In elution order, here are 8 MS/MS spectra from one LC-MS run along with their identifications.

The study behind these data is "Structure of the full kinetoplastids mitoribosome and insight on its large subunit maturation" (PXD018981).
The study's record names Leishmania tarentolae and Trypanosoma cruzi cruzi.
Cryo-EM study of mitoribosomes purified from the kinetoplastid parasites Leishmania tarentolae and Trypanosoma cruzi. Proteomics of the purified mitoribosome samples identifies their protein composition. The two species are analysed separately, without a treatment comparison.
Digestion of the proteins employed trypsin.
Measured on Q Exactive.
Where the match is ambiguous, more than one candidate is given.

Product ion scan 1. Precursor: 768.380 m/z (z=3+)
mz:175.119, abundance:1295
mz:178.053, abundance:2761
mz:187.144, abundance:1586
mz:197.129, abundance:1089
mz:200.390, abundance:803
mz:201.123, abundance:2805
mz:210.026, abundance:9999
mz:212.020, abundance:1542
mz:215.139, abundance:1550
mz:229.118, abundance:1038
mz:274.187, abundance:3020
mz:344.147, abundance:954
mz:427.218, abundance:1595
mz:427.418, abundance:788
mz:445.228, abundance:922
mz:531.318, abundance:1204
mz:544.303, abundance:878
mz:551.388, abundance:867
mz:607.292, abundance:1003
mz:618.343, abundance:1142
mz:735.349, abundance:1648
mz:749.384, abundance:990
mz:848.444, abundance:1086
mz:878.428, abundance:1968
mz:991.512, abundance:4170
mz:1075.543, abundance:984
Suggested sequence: DIDVKRNEEELNIQMSDVR (90%)
Theoretical neutral mass: 2302.1223 Da; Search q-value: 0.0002
Marked peaks:
mz:175.119, abundance:1295, label:y1
mz:178.053, abundance:2761, label:none
mz:187.144, abundance:1586, label:none
mz:197.129, abundance:1089, label:none
mz:200.390, abundance:803, label:none
mz:201.123, abundance:2805, label:a2
mz:210.026, abundance:9999, label:none
mz:212.020, abundance:1542, label:none
mz:215.139, abundance:1550, label:none
mz:229.118, abundance:1038, label:b2
mz:274.187, abundance:3020, label:y2
mz:344.147, abundance:954, label:b3
mz:427.218, abundance:1595, label:none
mz:427.418, abundance:788, label:none
mz:445.228, abundance:922, label:none
mz:531.318, abundance:1204, label:none
mz:544.303, abundance:878, label:none
mz:551.388, abundance:867, label:none
mz:607.292, abundance:1003, label:y5
mz:618.343, abundance:1142, label:none
mz:735.349, abundance:1648, label:y6
mz:749.384, abundance:990, label:none
mz:848.444, abundance:1086, label:y7
mz:878.428, abundance:1968, label:none
mz:991.512, abundance:4170, label:none
mz:1075.543, abundance:984, label:y9
Likely also present: LTETVLEMSPTSVK, charge 2, m/z 767.91; its peaks: 215.139: b2, 445.228: b4, 531.318: y5, 544.303: b5, 618.343: y6, 749.384: y7, 878.428: y8, 991.512: y9

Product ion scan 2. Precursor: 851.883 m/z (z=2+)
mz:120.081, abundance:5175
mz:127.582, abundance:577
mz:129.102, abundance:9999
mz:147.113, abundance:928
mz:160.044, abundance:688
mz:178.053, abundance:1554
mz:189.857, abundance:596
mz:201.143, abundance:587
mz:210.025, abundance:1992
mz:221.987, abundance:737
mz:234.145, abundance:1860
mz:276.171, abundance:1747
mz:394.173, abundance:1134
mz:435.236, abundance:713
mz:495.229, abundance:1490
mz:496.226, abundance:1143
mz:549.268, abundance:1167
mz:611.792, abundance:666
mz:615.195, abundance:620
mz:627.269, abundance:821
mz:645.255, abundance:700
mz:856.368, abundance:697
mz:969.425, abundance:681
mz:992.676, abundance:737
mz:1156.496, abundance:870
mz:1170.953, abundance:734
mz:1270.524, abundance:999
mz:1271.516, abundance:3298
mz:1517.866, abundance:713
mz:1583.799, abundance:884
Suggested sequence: GTFKDWNDLMTC[+57.0215]SK (90%)
Theoretical neutral mass: 1701.7491 Da; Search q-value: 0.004
Marked peaks:
mz:120.081, abundance:5175, label:imm(F)
mz:127.582, abundance:577, label:none
mz:129.102, abundance:9999, label:y1-H2O
mz:147.113, abundance:928, label:y1
mz:160.044, abundance:688, label:none
mz:178.053, abundance:1554, label:none
mz:189.857, abundance:596, label:none
mz:201.143, abundance:587, label:none
mz:210.025, abundance:1992, label:none
mz:221.987, abundance:737, label:none
mz:234.145, abundance:1860, label:y2
mz:276.171, abundance:1747, label:none
mz:394.173, abundance:1134, label:y3
mz:435.236, abundance:713, label:none
mz:495.229, abundance:1490, label:y4
mz:496.226, abundance:1143, label:none
mz:549.268, abundance:1167, label:b5
mz:611.792, abundance:666, label:none
mz:615.195, abundance:620, label:none
mz:627.269, abundance:821, label:none
mz:645.255, abundance:700, label:none
mz:856.368, abundance:697, label:none
mz:969.425, abundance:681, label:none
mz:992.676, abundance:737, label:none
mz:1156.496, abundance:870, label:none
mz:1170.953, abundance:734, label:none
mz:1270.524, abundance:999, label:none
mz:1271.516, abundance:3298, label:none
mz:1517.866, abundance:713, label:none
mz:1583.799, abundance:884, label:none

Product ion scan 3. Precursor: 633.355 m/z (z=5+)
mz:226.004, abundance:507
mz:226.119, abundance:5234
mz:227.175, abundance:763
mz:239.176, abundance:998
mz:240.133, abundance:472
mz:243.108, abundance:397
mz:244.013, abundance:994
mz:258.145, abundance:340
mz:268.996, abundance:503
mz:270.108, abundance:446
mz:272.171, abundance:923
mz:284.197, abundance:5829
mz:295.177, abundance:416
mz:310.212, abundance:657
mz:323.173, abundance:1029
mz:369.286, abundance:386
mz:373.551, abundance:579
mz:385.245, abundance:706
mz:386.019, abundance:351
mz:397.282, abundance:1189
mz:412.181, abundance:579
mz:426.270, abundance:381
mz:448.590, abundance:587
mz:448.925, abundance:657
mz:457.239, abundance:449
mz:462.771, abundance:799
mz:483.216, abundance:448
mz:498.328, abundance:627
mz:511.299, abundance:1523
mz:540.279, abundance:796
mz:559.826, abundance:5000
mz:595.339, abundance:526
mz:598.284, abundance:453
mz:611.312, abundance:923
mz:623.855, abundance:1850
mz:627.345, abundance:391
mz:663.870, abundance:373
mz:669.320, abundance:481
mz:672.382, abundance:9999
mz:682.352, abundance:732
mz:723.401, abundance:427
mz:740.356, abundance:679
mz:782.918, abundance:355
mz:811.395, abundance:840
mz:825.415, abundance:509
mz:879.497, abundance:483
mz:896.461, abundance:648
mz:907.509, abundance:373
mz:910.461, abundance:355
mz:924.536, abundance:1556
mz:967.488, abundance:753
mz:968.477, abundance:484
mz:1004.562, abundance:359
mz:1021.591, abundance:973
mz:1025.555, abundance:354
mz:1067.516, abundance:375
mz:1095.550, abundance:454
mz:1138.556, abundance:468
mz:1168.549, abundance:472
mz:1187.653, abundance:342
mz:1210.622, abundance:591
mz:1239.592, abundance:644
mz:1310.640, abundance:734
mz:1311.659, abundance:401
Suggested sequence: GLLLTNQGVEKGPDAAAALPGAPPPGQTLRPR (90%)
Theoretical neutral mass: 3161.7309 Da; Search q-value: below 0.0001
Marked peaks:
mz:226.004, abundance:507, label:none
mz:226.119, abundance:5234, label:int PGA
mz:227.175, abundance:763, label:int LL
mz:239.176, abundance:998, label:none
mz:240.133, abundance:472, label:int EK-H2O
mz:243.108, abundance:397, label:int NQ
mz:244.013, abundance:994, label:none
mz:258.145, abundance:340, label:int EK
mz:268.996, abundance:503, label:none
mz:270.108, abundance:446, label:int GPD
mz:272.171, abundance:923, label:y2
mz:284.197, abundance:5829, label:b3
mz:295.177, abundance:416, label:none
mz:310.212, abundance:657, label:none
mz:323.173, abundance:1029, label:int PGAP
mz:369.286, abundance:386, label:a4
mz:373.551, abundance:579, label:y10+++
mz:385.245, abundance:706, label:none
mz:386.019, abundance:351, label:none
mz:397.282, abundance:1189, label:b4
mz:412.181, abundance:579, label:none
mz:426.270, abundance:381, label:none
mz:448.590, abundance:587, label:y13+++
mz:448.925, abundance:657, label:y13+++ isotope
mz:457.239, abundance:449, label:int LTNQ
mz:462.771, abundance:799, label:y8++
mz:483.216, abundance:448, label:none
mz:498.328, abundance:627, label:b5
mz:511.299, abundance:1523, label:y9++
mz:540.279, abundance:796, label:none
mz:559.826, abundance:5000, label:y10++
mz:595.339, abundance:526, label:y11++
mz:598.284, abundance:453, label:none
mz:611.312, abundance:923, label:none
mz:623.855, abundance:1850, label:y12++
mz:627.345, abundance:391, label:none
mz:663.870, abundance:373, label:y13-NH3++
mz:669.320, abundance:481, label:none
mz:672.382, abundance:9999, label:y13++
mz:682.352, abundance:732, label:none
mz:723.401, abundance:427, label:b7-NH3
mz:740.356, abundance:679, label:none
mz:782.918, abundance:355, label:b16++
mz:811.395, abundance:840, label:none
mz:825.415, abundance:509, label:none
mz:879.497, abundance:483, label:b9-NH3
mz:896.461, abundance:648, label:none
mz:907.509, abundance:373, label:y8-NH3
mz:910.461, abundance:355, label:none
mz:924.536, abundance:1556, label:y8
mz:967.488, abundance:753, label:none
mz:968.477, abundance:484, label:none
mz:1004.562, abundance:359, label:y9-NH3
mz:1021.591, abundance:973, label:y9
mz:1025.555, abundance:354, label:b10
mz:1067.516, abundance:375, label:none
mz:1095.550, abundance:454, label:none
mz:1138.556, abundance:468, label:none
mz:1168.549, abundance:472, label:none
mz:1187.653, abundance:342, label:none
mz:1210.622, abundance:591, label:none
mz:1239.592, abundance:644, label:none
mz:1310.640, abundance:734, label:none
mz:1311.659, abundance:401, label:none

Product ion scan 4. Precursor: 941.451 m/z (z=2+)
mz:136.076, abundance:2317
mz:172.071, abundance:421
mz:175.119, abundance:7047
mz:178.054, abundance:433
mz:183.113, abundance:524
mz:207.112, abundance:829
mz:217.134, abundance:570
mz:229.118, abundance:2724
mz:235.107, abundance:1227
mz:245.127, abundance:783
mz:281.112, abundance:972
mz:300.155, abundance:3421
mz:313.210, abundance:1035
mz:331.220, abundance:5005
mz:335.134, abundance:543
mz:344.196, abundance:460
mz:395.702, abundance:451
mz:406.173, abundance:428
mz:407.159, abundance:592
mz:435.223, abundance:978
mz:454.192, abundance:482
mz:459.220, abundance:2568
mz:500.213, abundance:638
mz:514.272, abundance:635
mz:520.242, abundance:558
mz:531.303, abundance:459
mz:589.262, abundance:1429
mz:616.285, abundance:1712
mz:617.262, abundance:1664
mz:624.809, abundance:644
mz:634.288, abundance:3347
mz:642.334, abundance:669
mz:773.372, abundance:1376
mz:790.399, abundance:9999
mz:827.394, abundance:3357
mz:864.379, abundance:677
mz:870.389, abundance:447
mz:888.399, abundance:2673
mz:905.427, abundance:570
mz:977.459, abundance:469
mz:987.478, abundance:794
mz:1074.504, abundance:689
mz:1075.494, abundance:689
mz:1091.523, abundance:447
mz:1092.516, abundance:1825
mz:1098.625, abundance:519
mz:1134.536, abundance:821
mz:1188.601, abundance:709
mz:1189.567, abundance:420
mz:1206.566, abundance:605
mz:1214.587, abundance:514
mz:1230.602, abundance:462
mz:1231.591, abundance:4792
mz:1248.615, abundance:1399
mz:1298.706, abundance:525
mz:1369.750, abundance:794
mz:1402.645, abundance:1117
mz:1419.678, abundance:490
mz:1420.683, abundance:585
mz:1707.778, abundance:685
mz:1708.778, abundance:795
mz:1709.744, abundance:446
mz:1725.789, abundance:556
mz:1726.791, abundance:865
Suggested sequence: LDAYGNPFVDMQAERR (99%)
Theoretical neutral mass: 1880.8839 Da; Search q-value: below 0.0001
Marked peaks:
mz:136.076, abundance:2317, label:imm(Y)
mz:172.071, abundance:421, label:int GN
mz:175.119, abundance:7047, label:y1
mz:178.054, abundance:433, label:none
mz:183.113, abundance:524, label:none
mz:207.112, abundance:829, label:int AY-CO
mz:217.134, abundance:570, label:int PF-CO
mz:229.118, abundance:2724, label:b2
mz:235.107, abundance:1227, label:int AY
mz:245.127, abundance:783, label:int PF
mz:281.112, abundance:972, label:none
mz:300.155, abundance:3421, label:b3
mz:313.210, abundance:1035, label:y2-H2O
mz:331.220, abundance:5005, label:y2
mz:335.134, abundance:543, label:int YGN
mz:344.196, abundance:460, label:int PFV
mz:395.702, abundance:451, label:none
mz:406.173, abundance:428, label:int AYGN
mz:407.159, abundance:592, label:int DAYG
mz:435.223, abundance:978, label:none
mz:454.192, abundance:482, label:none
mz:459.220, abundance:2568, label:int PFVD
mz:500.213, abundance:638, label:none
mz:514.272, abundance:635, label:y4-NH3
mz:520.242, abundance:558, label:b5
mz:531.303, abundance:459, label:y4
mz:589.262, abundance:1429, label:none
mz:616.285, abundance:1712, label:none
mz:617.262, abundance:1664, label:b6-NH3
mz:624.809, abundance:644, label:y10++
mz:634.288, abundance:3347, label:b6
mz:642.334, abundance:669, label:y5-NH3
mz:773.372, abundance:1376, label:y6-NH3
mz:790.399, abundance:9999, label:y6
mz:827.394, abundance:3357, label:y14++
mz:864.379, abundance:677, label:none
mz:870.389, abundance:447, label:none
mz:888.399, abundance:2673, label:y7-NH3
mz:905.427, abundance:570, label:y7
mz:977.459, abundance:469, label:none
mz:987.478, abundance:794, label:none
mz:1074.504, abundance:689, label:none
mz:1075.494, abundance:689, label:none
mz:1091.523, abundance:447, label:none
mz:1092.516, abundance:1825, label:none
mz:1098.625, abundance:519, label:none
mz:1134.536, abundance:821, label:y9-NH3
mz:1188.601, abundance:709, label:none
mz:1189.567, abundance:420, label:none
mz:1206.566, abundance:605, label:none
mz:1214.587, abundance:514, label:none
mz:1230.602, abundance:462, label:y10-H2O
mz:1231.591, abundance:4792, label:y10-NH3
mz:1248.615, abundance:1399, label:y10
mz:1298.706, abundance:525, label:none
mz:1369.750, abundance:794, label:none
mz:1402.645, abundance:1117, label:y12-NH3
mz:1419.678, abundance:490, label:y12
mz:1420.683, abundance:585, label:y12 isotope
mz:1707.778, abundance:685, label:b15
mz:1708.778, abundance:795, label:b15 isotope
mz:1709.744, abundance:446, label:none
mz:1725.789, abundance:556, label:none
mz:1726.791, abundance:865, label:none

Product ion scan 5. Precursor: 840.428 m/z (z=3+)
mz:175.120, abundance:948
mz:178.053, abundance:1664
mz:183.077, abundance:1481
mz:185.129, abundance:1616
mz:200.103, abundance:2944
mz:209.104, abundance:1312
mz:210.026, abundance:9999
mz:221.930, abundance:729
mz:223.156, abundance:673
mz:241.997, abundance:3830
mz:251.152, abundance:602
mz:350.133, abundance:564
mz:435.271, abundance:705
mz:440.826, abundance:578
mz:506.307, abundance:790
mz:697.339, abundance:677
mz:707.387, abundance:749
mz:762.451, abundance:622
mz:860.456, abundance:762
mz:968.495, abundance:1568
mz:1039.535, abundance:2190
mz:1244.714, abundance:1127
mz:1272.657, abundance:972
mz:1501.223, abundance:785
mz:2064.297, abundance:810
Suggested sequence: ALLHATHLYHDAHANFAQYGLR (90%)
Theoretical neutral mass: 2518.2618 Da; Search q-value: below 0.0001
Marked peaks:
mz:175.120, abundance:948, label:y1
mz:178.053, abundance:1664, label:none
mz:183.077, abundance:1481, label:none
mz:185.129, abundance:1616, label:b2
mz:200.103, abundance:2944, label:none
mz:209.104, abundance:1312, label:none
mz:210.026, abundance:9999, label:none
mz:221.930, abundance:729, label:none
mz:223.156, abundance:673, label:none
mz:241.997, abundance:3830, label:none
mz:251.152, abundance:602, label:none
mz:350.133, abundance:564, label:none
mz:435.271, abundance:705, label:b4
mz:440.826, abundance:578, label:none
mz:506.307, abundance:790, label:b5
mz:697.339, abundance:677, label:none
mz:707.387, abundance:749, label:y6
mz:762.451, abundance:622, label:none
mz:860.456, abundance:762, label:none
mz:968.495, abundance:1568, label:y8
mz:1039.535, abundance:2190, label:y9
mz:1244.714, abundance:1127, label:none
mz:1272.657, abundance:972, label:b11
mz:1501.223, abundance:785, label:none
mz:2064.297, abundance:810, label:none

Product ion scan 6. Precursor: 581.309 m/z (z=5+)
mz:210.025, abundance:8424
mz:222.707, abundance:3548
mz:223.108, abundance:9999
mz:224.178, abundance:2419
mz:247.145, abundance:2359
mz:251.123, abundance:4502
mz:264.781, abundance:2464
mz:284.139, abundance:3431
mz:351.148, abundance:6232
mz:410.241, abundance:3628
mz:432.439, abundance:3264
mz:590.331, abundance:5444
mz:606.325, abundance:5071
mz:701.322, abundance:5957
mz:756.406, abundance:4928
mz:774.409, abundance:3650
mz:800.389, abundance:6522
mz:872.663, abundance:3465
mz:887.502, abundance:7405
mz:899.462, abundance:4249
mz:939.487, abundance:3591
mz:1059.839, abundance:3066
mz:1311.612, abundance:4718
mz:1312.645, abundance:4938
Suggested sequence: ANLKYPSLVSYNKLPWEVVNHDSTK (90%)
Theoretical neutral mass: 2901.5025 Da; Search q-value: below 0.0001
Marked peaks:
mz:210.025, abundance:8424, label:none
mz:222.707, abundance:3548, label:none
mz:223.108, abundance:9999, label:none
mz:224.178, abundance:2419, label:none
mz:247.145, abundance:2359, label:none
mz:251.123, abundance:4502, label:none
mz:264.781, abundance:2464, label:none
mz:284.139, abundance:3431, label:int PW
mz:351.148, abundance:6232, label:none
mz:410.241, abundance:3628, label:b4-NH3
mz:432.439, abundance:3264, label:none
mz:590.331, abundance:5444, label:b5
mz:606.325, abundance:5071, label:none
mz:701.322, abundance:5957, label:y6
mz:756.406, abundance:4928, label:b7-H2O
mz:774.409, abundance:3650, label:b7
mz:800.389, abundance:6522, label:y7
mz:872.663, abundance:3465, label:none
mz:887.502, abundance:7405, label:b8
mz:899.462, abundance:4249, label:y8
mz:939.487, abundance:3591, label:none
mz:1059.839, abundance:3066, label:none
mz:1311.612, abundance:4718, label:none
mz:1312.645, abundance:4938, label:none

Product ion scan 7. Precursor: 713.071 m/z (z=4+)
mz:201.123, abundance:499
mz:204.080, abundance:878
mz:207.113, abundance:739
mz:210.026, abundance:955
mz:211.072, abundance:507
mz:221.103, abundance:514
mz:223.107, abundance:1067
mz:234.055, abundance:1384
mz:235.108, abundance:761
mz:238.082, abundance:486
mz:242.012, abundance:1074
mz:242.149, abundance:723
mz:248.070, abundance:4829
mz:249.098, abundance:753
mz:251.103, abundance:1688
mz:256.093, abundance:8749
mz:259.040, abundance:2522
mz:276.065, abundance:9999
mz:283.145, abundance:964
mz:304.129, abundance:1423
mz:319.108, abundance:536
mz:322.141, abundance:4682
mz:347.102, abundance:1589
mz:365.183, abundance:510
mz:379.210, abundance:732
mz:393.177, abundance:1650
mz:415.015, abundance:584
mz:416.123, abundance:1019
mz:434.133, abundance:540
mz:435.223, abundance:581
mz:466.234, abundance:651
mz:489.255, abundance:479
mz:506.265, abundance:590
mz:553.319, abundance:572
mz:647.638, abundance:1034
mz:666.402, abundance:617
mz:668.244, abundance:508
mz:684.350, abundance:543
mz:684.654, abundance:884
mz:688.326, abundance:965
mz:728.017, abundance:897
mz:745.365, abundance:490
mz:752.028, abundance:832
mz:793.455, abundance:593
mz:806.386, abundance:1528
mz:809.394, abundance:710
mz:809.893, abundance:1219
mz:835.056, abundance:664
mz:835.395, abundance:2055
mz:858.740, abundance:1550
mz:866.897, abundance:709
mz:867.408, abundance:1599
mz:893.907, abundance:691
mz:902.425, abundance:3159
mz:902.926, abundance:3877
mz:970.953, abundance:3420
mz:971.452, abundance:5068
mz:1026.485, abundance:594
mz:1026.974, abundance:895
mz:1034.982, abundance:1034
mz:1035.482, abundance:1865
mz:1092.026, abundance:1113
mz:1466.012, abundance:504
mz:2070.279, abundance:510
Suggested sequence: DC[+57.0215]ASYALQHADELGFWHVSGNC[+57.0215]RR (90%)
Theoretical neutral mass: 2848.2558 Da; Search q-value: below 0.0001
Marked peaks:
mz:201.123, abundance:499, label:none
mz:204.080, abundance:878, label:none
mz:207.113, abundance:739, label:none
mz:210.026, abundance:955, label:none
mz:211.072, abundance:507, label:none
mz:221.103, abundance:514, label:none
mz:223.107, abundance:1067, label:none
mz:234.055, abundance:1384, label:none
mz:235.108, abundance:761, label:none
mz:238.082, abundance:486, label:none
mz:242.012, abundance:1074, label:none
mz:242.149, abundance:723, label:none
mz:248.070, abundance:4829, label:a2
mz:249.098, abundance:753, label:none
mz:251.103, abundance:1688, label:none
mz:256.093, abundance:8749, label:none
mz:259.040, abundance:2522, label:none
mz:276.065, abundance:9999, label:b2
mz:283.145, abundance:964, label:none
mz:304.129, abundance:1423, label:int ASY-H2O
mz:319.108, abundance:536, label:a3
mz:322.141, abundance:4682, label:int ASY
mz:347.102, abundance:1589, label:b3
mz:365.183, abundance:510, label:none
mz:379.210, abundance:732, label:int LQH
mz:393.177, abundance:1650, label:int ASYA
mz:415.015, abundance:584, label:none
mz:416.123, abundance:1019, label:b4-H2O
mz:434.133, abundance:540, label:b4
mz:435.223, abundance:581, label:int SYAL
mz:466.234, abundance:651, label:none
mz:489.255, abundance:479, label:none
mz:506.265, abundance:590, label:none
mz:553.319, abundance:572, label:none
mz:647.638, abundance:1034, label:y16+++
mz:666.402, abundance:617, label:none
mz:668.244, abundance:508, label:b6
mz:684.350, abundance:543, label:none
mz:684.654, abundance:884, label:none
mz:688.326, abundance:965, label:y11++
mz:728.017, abundance:897, label:y18+++
mz:745.365, abundance:490, label:none
mz:752.028, abundance:832, label:none
mz:793.455, abundance:593, label:none
mz:806.386, abundance:1528, label:none
mz:809.394, abundance:710, label:y13++
mz:809.893, abundance:1219, label:y13++ isotope
mz:835.056, abundance:664, label:y21+++
mz:835.395, abundance:2055, label:none
mz:858.740, abundance:1550, label:y22+++
mz:866.897, abundance:709, label:y14++
mz:867.408, abundance:1599, label:none
mz:893.907, abundance:691, label:y15-NH3++
mz:902.425, abundance:3159, label:y15++
mz:902.926, abundance:3877, label:y15++ isotope
mz:970.953, abundance:3420, label:y16++
mz:971.452, abundance:5068, label:y16++ isotope
mz:1026.485, abundance:594, label:none
mz:1026.974, abundance:895, label:none
mz:1034.982, abundance:1034, label:y17++
mz:1035.482, abundance:1865, label:y17++ isotope
mz:1092.026, abundance:1113, label:none
mz:1466.012, abundance:504, label:none
mz:2070.279, abundance:510, label:none

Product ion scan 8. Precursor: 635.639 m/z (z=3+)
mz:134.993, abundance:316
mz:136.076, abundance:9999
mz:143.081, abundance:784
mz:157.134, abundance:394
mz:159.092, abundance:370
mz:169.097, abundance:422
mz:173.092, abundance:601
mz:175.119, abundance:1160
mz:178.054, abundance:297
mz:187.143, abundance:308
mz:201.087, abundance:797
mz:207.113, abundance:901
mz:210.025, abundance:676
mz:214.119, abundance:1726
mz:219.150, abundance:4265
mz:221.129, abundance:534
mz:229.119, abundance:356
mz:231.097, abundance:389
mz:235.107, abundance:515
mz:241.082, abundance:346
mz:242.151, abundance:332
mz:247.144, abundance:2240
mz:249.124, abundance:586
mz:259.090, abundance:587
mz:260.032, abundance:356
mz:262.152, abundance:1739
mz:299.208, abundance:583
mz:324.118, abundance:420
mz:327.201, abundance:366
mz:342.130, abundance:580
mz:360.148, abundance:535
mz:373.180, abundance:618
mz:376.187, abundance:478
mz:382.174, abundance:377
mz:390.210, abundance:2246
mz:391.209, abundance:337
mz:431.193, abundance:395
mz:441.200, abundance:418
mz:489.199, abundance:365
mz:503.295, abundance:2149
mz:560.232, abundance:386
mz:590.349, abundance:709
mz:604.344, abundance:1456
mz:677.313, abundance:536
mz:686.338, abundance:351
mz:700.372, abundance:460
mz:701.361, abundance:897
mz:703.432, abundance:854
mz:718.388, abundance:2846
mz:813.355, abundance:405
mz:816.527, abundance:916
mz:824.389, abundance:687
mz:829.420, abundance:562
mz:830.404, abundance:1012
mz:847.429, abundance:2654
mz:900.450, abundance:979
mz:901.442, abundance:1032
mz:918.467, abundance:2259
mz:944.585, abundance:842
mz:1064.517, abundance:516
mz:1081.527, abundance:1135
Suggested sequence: FVEETFAYAENTLQSR (99%)
Theoretical neutral mass: 1903.8952 Da; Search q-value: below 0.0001
Marked peaks:
mz:134.993, abundance:316, label:none
mz:136.076, abundance:9999, label:imm(Y)
mz:143.081, abundance:784, label:none
mz:157.134, abundance:394, label:none
mz:159.092, abundance:370, label:none
mz:169.097, abundance:422, label:none
mz:173.092, abundance:601, label:int AE-CO
mz:175.119, abundance:1160, label:y1
mz:178.054, abundance:297, label:none
mz:187.143, abundance:308, label:none
mz:201.087, abundance:797, label:int AE
mz:207.113, abundance:901, label:int AY-CO
mz:210.025, abundance:676, label:none
mz:214.119, abundance:1726, label:none
mz:219.150, abundance:4265, label:a2
mz:221.129, abundance:534, label:int TF-CO
mz:229.119, abundance:356, label:int VE
mz:231.097, abundance:389, label:int ET
mz:235.107, abundance:515, label:int AY
mz:241.082, abundance:346, label:none
mz:242.151, abundance:332, label:int LQ
mz:247.144, abundance:2240, label:b2
mz:249.124, abundance:586, label:int TF
mz:259.090, abundance:587, label:none
mz:260.032, abundance:356, label:none
mz:262.152, abundance:1739, label:y2
mz:299.208, abundance:583, label:none
mz:324.118, abundance:420, label:none
mz:327.201, abundance:366, label:none
mz:342.130, abundance:580, label:none
mz:360.148, abundance:535, label:none
mz:373.180, abundance:618, label:y3-NH3
mz:376.187, abundance:478, label:b3
mz:382.174, abundance:377, label:int FAY
mz:390.210, abundance:2246, label:y3
mz:391.209, abundance:337, label:none
mz:431.193, abundance:395, label:none
mz:441.200, abundance:418, label:none
mz:489.199, abundance:365, label:none
mz:503.295, abundance:2149, label:y4
mz:560.232, abundance:386, label:none
mz:590.349, abundance:709, label:none
mz:604.344, abundance:1456, label:y5
mz:677.313, abundance:536, label:none
mz:686.338, abundance:351, label:none
mz:700.372, abundance:460, label:y6-H2O
mz:701.361, abundance:897, label:y6-NH3
mz:703.432, abundance:854, label:none
mz:718.388, abundance:2846, label:y6
mz:813.355, abundance:405, label:none
mz:816.527, abundance:916, label:none
mz:824.389, abundance:687, label:b7
mz:829.420, abundance:562, label:y7-H2O
mz:830.404, abundance:1012, label:y7-NH3
mz:847.429, abundance:2654, label:y7
mz:900.450, abundance:979, label:y8-H2O
mz:901.442, abundance:1032, label:y8-NH3
mz:918.467, abundance:2259, label:y8
mz:944.585, abundance:842, label:none
mz:1064.517, abundance:516, label:none
mz:1081.527, abundance:1135, label:y9